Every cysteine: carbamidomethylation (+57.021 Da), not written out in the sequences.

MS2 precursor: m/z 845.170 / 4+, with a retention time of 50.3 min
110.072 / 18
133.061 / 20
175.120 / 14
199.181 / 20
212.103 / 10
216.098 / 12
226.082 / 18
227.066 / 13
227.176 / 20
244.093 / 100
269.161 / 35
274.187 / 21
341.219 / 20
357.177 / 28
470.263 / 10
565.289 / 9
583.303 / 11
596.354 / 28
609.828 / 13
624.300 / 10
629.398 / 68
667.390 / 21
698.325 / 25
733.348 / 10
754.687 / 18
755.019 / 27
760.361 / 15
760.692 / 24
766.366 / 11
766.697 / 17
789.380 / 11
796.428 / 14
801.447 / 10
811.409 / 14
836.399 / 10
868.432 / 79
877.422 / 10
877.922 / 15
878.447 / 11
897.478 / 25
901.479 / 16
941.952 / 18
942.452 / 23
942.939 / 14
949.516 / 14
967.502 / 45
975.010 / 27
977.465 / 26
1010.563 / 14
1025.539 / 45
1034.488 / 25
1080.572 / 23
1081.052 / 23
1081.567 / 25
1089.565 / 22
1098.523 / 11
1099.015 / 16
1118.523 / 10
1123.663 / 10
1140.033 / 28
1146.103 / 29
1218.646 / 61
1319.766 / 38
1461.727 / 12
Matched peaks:
269.161 → y2 +HL
583.303 → y4 +WQ
698.325 → y5 +D
811.409 → y6 +I
868.432 → y7 +G
967.502 → y8 +V
1080.572 → y9 +L
565.289 → b4
789.380 → b6 +HS
1118.523 → b9 +VTE
624.300 → b10(2+) +E
877.422 → b15(2+)
941.952 → b16(2+) +E
977.465 → b17(2+) +A
1034.488 → b18(2+) +N
1098.523 → b19(2+) +Q
766.366 → b20(3+) +T
1461.727 → y26-H2O(2+)
1140.033 → b20-H2O(2+)
110.072 → immonium H
766.697 → b20(3+) 13C
877.922 → b15(2+) 13C
942.452 → b16(2+) 13C
1081.567 → y9 13C
1099.015 → b19(2+) 13C
Sequence: LWHQHSVTEEIGHAQEANQTLVGIDWQHL with an M+1 precursor
Confidence: strong
Elemental formula: C150H222N44O46
Calculated mass: 3375.6385 Da
Bonds covered: 16 of 28
Protein match: E3 ubiquitin-protein ligase UBR2 (UBR2, Q8IWV8)
Location: 1727-1755
Taxon: Homo sapiens
Observed mass: 3376.651 Da (M+1 peak)

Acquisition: organism=Homo sapiens. Fragmentation was done with HCD.